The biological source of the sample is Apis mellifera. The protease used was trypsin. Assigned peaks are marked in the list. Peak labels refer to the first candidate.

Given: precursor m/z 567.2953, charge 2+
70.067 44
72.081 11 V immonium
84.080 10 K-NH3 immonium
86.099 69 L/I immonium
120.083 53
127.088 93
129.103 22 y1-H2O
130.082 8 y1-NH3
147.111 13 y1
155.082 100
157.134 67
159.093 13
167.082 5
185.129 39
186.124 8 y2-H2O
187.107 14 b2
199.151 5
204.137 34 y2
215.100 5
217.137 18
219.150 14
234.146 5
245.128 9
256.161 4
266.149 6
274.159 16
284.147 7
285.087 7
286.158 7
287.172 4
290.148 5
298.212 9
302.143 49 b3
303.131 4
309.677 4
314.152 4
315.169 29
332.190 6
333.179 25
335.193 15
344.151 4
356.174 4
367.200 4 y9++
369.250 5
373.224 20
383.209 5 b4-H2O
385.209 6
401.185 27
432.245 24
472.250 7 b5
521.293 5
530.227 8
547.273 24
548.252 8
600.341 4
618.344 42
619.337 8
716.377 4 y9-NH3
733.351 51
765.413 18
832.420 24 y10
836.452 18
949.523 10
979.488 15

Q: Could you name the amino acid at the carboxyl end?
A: K, that is, lysine.

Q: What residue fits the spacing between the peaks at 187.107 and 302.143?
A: Between the peaks lies a gap of 115.036, matching aspartate (D), for which the residue mass is 115.027.

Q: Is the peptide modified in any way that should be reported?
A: No, nothing to report.

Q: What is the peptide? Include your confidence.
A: SVDVASSGGGIGK
How sure: very high

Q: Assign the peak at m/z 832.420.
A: The signal at m/z 832.420 corresponds to y10, namely the last 10 residues (VASSGGGIGK), charge 1+.

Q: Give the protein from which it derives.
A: receptor protein-tyrosine kinase (LOC410369, A0A7M7MSB6), residues 992 to 1004.

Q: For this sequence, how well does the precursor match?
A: Against the calculated m/z of 567.2935, the error is +3.2 ppm.

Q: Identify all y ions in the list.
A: y1, y2, y9 and y10.